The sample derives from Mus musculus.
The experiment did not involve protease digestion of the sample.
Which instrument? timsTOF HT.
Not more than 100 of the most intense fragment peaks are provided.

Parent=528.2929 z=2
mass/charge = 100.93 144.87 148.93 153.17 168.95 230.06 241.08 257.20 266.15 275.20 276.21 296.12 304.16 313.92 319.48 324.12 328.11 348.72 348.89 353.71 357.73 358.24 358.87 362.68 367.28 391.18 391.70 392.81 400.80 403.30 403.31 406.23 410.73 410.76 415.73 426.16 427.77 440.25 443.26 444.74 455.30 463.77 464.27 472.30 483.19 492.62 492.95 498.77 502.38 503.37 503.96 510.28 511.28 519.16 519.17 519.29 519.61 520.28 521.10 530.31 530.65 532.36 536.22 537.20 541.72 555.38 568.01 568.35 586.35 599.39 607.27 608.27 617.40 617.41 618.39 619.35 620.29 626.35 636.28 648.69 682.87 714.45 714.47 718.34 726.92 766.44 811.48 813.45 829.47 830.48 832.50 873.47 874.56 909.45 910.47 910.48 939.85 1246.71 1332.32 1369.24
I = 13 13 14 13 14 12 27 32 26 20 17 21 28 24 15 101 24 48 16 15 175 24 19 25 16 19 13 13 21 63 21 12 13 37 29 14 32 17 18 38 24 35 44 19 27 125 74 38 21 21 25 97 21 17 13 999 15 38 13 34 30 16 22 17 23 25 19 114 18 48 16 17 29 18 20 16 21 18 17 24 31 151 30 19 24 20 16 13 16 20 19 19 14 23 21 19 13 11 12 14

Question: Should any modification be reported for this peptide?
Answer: Nope.

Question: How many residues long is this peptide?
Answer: Residues: 9.

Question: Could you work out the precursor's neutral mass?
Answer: 1054.571 Da, where the mass equals 2 times (m/z − 1.00728).

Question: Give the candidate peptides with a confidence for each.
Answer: EPDPDVKKK
Probability correct: 0.99
Not ruled out: nothing close

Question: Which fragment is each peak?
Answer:
ion	m/z
parent-H2O++	519.29
y6++	357.73
y6+	714.45
int(PDVKK)	568.35
b3-H2O+	324.12
y3+	403.30
y6-H2O++	348.72
y5-H2O+	599.39
y8++	463.77
y2-H2O+	257.20
y5+	617.40
int(DPD)	328.11
b8+	909.45
y4+	502.38
y2+	275.20
int(PDVK)	440.25
y7+	829.47
y7-H2O+	811.48
y7-H2O++	406.23

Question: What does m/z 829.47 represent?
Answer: Ion: y7+. m/z: 829.47. Corresponds to the last 7 residues (DPDVKKK), charge 1+.

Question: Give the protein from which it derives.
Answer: Protein IMPACT (Impact, O55091), residues 121 to 129.

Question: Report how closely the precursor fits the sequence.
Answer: From the calculated m/z, 528.2902, an error of +5.1 ppm follows.